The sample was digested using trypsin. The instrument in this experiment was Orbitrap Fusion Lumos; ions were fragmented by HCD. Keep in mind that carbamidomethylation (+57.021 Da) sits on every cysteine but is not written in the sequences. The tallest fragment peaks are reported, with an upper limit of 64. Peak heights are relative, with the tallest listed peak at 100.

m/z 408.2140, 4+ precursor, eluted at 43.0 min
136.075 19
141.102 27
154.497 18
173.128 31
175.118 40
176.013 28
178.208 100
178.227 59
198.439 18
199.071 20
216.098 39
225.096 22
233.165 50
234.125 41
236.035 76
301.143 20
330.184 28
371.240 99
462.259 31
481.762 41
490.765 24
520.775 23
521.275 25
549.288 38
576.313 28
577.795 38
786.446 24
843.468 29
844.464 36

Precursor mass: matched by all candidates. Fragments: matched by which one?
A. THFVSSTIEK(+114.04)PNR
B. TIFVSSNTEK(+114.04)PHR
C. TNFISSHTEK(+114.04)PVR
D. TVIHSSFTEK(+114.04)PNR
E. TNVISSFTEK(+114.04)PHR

TNFISSHTEK(+114.04)PVR, candidate C.

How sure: confident, 99%
Annotated peaks: 175.118 (y1); 199.071 (b2-NH3); 216.098 (b2); 371.240 (y3); 481.762 (y7-H2O++); 490.765 (y7++); 577.795 (y9++); 843.468 (y6)